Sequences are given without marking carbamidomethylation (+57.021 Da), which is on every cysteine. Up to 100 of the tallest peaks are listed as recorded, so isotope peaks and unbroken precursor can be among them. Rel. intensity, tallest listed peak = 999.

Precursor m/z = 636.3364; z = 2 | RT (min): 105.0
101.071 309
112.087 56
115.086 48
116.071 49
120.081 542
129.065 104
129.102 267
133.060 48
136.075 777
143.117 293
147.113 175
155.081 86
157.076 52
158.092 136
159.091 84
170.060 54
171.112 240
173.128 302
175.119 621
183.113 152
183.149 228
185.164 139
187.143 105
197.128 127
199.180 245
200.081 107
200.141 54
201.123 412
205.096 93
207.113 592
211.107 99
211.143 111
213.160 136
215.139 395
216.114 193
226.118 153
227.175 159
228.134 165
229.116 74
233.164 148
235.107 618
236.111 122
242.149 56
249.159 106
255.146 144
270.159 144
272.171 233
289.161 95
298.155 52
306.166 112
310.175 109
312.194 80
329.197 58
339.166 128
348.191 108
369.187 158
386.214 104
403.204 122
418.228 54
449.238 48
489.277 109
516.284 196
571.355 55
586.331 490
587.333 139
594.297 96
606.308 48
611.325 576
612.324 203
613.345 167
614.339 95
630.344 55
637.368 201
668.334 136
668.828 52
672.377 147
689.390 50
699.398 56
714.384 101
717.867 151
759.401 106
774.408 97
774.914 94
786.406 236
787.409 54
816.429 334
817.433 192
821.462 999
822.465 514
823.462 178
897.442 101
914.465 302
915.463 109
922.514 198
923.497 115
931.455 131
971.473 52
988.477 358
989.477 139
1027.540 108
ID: LGLGDGSGVLNNR, 99%
PTMs: none; Chemical formula: C52H90N18O19; Theoretical neutral mass: 1270.6630 Da; Intensity explained: 17%; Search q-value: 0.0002; Protein match: Adhesion G protein-coupled receptor G3 (ADGRG3, Q86Y34); Residues: 168-180; Measured neutral mass: 1270.658 Da
Peak annotations:
mz,ion
112.087,R-NH3 immonium
143.117,a2+
158.092,y1-NH3+
171.112,b2+
175.119,y1+
289.161,y2+
403.204,y3+
516.284,y4+
672.377,y6+
759.401,y7+
816.429,y8+
817.433,y8+ 13C
931.455,y9+
988.477,y10+
989.477,y10+ 13C

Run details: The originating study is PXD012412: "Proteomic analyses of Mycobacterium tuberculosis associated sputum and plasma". Species in the dataset: Mycobacterium tuberculosis and Homo sapiens. Sample conditions: extract: FASP tryptic digest. The protease here was trypsin. Mass spectrometer Q Exactive, fragmentation HCD.